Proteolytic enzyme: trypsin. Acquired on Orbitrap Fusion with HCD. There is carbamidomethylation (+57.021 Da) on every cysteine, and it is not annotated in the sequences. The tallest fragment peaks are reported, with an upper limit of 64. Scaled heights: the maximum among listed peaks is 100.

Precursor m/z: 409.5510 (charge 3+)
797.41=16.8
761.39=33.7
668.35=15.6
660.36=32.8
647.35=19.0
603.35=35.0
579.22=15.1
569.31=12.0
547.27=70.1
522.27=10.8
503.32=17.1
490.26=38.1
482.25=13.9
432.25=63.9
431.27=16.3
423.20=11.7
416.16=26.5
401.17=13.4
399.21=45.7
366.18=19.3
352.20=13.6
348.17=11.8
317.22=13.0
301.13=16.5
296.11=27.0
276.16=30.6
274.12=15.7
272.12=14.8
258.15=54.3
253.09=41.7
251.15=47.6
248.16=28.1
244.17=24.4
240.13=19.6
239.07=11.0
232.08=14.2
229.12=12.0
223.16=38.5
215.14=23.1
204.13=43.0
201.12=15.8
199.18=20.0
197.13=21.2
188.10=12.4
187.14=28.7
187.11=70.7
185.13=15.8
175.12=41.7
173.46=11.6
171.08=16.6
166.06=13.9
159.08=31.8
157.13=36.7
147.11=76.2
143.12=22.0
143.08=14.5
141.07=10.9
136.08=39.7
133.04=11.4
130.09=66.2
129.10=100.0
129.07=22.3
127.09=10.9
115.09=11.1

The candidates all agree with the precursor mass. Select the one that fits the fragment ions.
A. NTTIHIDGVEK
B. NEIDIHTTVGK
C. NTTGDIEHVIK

A
The counts of b and y ions that match are 7 for A, 2 for B and 1 for C.

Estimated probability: 99%
Explained peaks: 129.10 -> y_1-H2O, 147.11 -> y_1, 547.27 -> y_5, 130.09 -> y_1-NH3, 432.25 -> y_4, 258.15 -> y_2-H2O, 399.21 -> y_7++, 660.36 -> y_6, 276.16 -> y_2, 366.18 -> internal-HID, 797.41 -> y_7, 272.12 -> internal-DGV, 352.20 -> internal-TIH, 401.17 -> internal-DGVE, 188.10 -> a_2, 423.20 -> internal-HIDG